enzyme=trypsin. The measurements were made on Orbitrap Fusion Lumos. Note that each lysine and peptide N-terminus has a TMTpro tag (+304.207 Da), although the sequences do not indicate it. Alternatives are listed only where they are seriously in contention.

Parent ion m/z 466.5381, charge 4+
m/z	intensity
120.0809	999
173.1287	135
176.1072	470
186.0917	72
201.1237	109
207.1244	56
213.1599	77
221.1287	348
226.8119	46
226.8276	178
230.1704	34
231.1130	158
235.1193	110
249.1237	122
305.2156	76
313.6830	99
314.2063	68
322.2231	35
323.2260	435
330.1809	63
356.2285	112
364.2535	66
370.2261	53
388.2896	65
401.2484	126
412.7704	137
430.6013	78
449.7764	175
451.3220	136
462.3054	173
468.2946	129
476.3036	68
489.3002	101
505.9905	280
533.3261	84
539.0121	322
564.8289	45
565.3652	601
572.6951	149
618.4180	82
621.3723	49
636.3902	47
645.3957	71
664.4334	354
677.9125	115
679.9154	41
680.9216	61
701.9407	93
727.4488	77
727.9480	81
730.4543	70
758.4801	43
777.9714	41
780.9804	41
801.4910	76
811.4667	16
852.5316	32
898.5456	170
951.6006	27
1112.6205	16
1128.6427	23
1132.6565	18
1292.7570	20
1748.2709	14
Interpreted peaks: y1 451.3220, y2 565.3652, y3 664.4334, y4 801.4910, y4^2+ 401.2484, y5 898.5456, y5^2+ 449.7764, internal TVL 314.2063, Imm-F 120.0809, tag ion 305.2156
Ranked matches: {"FTVLISPHVNK": "highly likely"}
PTMs: only the fixed ones
Elemental formula: C75[13C]14H145N17[15N]4O21
Precursor error: -2.3 ppm
Backbone bonds with an ion: 5 of 10
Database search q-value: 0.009
Neutral mass: 1862.123 Da
Residues the ladder does not order: F1-S6